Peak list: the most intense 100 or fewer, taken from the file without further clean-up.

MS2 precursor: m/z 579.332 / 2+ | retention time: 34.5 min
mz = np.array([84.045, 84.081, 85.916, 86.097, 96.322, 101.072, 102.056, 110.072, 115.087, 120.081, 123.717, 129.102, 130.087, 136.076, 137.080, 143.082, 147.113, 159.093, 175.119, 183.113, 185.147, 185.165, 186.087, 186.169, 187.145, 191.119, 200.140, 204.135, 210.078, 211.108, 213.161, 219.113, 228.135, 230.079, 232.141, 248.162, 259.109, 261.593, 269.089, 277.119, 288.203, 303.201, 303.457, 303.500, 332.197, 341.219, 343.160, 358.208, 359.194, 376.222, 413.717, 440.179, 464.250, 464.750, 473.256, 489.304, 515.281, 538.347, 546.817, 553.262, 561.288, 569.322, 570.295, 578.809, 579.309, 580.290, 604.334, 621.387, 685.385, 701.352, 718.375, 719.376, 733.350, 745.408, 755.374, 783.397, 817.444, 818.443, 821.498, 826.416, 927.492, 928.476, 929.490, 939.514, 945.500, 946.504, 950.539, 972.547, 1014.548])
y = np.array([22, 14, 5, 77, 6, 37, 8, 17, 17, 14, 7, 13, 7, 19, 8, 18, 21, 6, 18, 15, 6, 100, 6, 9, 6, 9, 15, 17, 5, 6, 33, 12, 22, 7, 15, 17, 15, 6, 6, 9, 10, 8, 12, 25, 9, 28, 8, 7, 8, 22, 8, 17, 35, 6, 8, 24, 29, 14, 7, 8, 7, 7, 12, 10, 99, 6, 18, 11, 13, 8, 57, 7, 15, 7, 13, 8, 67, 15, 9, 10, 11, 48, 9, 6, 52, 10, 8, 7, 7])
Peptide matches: {"LVQVNDIQTK": 0.99}
Modifications: none
Elemental formula: C50H88N14O17
Explained intensity: 55%
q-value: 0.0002
Source protein: Dual E2 ubiquitin-conjugating enzyme/E3 ubiquitin-protein ligase BIRC6 (Bruce, A0A0B4KG50)
Position in protein: 1893-1902
Residues the ladder does not order: L1-V2
Fragment annotation: 84.045 is imm. Q-NH3 | 84.081 is imm. K-NH3 | 86.097 is imm. L/I | 101.072 is imm. Q | 129.102 is y1-H2O | 130.087 is y1-NH3 | 147.113 is y1 | 185.165 is a2 | 186.169 is a2 isotope | 200.140 is internal VQ-CO | 213.161 is b2 | 228.135 is internal VQ | 230.079 is internal ND | 248.162 is y2 | 341.219 is b3 | 343.160 is internal NDI | 358.208 is y3-H2O | 359.194 is y3-NH3 | 376.222 is y3 | 464.250 is y8-H2O++ | 464.750 is y8-H2O++ isotope | 473.256 is y8++ | 489.304 is y4 | 604.334 is y5 | 701.352 is y6-NH3 | 718.375 is y6 | 719.376 is y6 isotope | 817.444 is y7 | 818.443 is y7 isotope | 927.492 is y8-H2O | 928.476 is y8-NH3 | 945.500 is y8 | 946.504 is y8 isotope

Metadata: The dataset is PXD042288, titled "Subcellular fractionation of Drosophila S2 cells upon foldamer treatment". Derived from Drosophila melanogaster. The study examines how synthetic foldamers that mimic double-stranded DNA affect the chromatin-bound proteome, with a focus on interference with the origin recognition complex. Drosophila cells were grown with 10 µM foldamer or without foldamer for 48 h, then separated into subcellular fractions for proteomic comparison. Proteolytic enzyme: trypsin. Measured on Q Exactive HF (HCD).